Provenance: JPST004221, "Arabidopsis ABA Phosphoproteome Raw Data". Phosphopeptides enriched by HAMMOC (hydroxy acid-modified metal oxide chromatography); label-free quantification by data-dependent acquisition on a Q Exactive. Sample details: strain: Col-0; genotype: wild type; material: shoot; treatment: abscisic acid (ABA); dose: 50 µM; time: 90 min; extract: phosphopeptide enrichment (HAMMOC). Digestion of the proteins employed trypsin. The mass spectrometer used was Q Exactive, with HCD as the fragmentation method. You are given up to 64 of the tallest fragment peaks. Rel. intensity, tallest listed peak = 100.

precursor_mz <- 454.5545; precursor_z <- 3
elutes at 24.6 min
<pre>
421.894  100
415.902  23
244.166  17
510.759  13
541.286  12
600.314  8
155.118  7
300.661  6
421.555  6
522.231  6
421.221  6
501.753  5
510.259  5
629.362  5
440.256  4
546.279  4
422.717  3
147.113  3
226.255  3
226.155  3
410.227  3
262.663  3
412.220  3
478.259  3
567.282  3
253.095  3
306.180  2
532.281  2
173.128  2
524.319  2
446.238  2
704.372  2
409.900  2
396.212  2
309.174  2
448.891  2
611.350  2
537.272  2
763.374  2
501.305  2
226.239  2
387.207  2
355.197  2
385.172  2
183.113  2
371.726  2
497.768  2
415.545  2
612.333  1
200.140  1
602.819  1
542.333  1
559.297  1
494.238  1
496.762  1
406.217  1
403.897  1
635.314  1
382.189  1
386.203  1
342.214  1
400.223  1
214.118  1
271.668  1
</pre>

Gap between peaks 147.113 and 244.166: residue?
They sit 97.053 apart, and that matches proline (P) (residue mass 97.053).

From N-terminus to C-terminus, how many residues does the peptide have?
Its length is 11 residues.

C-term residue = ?
K, that is, lysine.

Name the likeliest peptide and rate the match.
- S[+79.9663]LSDHIQKEPK: probable, 95%

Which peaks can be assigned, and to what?
| m/z | ion |
|---|---|
| 147.11 | y1 |
| 183.11 | b2-H3PO4 |
| 226.16 | y2-H2O |
| 244.17 | y2 |
| 253.10 | a2 |
| 306.18 | y5-H2O 2+ |
| 355.20 | y3-H2O |
| 371.73 | y6 2+ |
| 382.19 | b7-H3PO4 2+ |
| 385.17 | b4-H3PO4 |
| 386.20 | int(QKE) |
| 421.89 | prec-H3PO4 3+ |
| 440.26 | y7 2+ |
| 446.24 | b8-H3PO4 2+ |
| 494.24 | int(DHIQ) |
| 497.77 | y8 2+ |
| 501.31 | y4 |
| 510.76 | b9-H3PO4 2+ |
| 522.23 | b5-H3PO4 |
| 532.28 | y9-H2O 2+ |
| 541.29 | y9 2+ |
| 611.35 | y5-H2O |
| 612.33 | y5-NH3 |
| 629.36 | y5 |
| 635.31 | b6-H3PO4 |
| 763.37 | b7-H3PO4 |

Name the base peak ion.
At m/z 421.894 the ion is prec-H3PO4 3+, which denotes the whole peptide after loss of phosphoric acid.